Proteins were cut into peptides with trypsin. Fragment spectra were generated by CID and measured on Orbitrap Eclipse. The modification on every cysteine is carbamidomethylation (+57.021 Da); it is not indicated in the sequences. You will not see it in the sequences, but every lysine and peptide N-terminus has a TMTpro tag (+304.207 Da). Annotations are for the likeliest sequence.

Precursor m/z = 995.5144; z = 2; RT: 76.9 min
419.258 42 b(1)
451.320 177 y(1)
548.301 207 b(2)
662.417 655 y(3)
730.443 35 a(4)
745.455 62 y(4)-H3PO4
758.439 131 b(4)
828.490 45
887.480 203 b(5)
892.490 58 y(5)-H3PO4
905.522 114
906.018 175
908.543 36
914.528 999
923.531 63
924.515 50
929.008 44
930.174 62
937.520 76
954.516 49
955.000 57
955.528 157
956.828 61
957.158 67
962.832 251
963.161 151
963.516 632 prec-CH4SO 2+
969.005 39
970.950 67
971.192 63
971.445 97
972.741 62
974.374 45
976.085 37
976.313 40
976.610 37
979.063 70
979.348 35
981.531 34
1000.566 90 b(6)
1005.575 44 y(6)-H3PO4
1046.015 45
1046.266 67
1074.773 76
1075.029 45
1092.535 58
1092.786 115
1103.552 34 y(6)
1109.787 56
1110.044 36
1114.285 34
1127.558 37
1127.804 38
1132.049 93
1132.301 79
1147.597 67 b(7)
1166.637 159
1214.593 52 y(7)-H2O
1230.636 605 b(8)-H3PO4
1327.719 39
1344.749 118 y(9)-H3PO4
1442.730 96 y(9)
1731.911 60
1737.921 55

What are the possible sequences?
NEPIELM[+15.9949]T[+79.9663]PNK (99%)

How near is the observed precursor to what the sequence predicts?
The theoretical m/z is 995.5142, which gives an error of +0.2 ppm.